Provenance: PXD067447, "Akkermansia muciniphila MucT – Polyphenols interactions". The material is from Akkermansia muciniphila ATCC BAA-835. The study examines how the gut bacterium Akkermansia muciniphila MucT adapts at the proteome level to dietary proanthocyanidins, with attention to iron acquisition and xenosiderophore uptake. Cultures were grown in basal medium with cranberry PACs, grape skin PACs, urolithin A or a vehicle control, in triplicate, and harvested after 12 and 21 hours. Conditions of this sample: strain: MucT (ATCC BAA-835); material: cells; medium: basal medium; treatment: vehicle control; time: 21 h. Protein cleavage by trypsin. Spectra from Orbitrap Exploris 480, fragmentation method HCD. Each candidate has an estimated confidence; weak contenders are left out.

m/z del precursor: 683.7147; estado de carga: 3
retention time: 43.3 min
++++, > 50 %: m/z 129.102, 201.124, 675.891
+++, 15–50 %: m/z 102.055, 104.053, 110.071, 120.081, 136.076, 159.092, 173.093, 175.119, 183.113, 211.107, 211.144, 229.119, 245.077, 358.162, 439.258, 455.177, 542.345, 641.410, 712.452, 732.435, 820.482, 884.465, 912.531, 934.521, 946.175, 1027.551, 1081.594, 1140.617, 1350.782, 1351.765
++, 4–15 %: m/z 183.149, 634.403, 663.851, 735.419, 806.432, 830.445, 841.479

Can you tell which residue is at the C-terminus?
That is lysine (K).

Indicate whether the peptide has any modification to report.
No modification to report.

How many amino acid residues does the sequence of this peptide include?
Length: 19 residues.

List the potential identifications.
EVEDLLPLLDAEAVAARPK (almost certain)

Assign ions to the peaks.
a1: 102.06
y1-18: 129.10
internal-LP-28: 183.15
a2: 201.12
b2-18: 211.11
internal-LP: 211.14
b2: 229.12
internal-ED: 245.08
b3: 358.16
internal-DLLP: 439.26
b4-18: 455.18
y5: 542.35
y6: 641.41
y13^2: 675.89
y7: 712.45
y14^2: 732.44
y8: 841.48
y9: 912.53
y10: 1027.55
y13: 1350.78

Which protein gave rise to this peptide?
Transcription termination/antitermination protein NusG (nusG, B2UQY7), residues 115 to 133.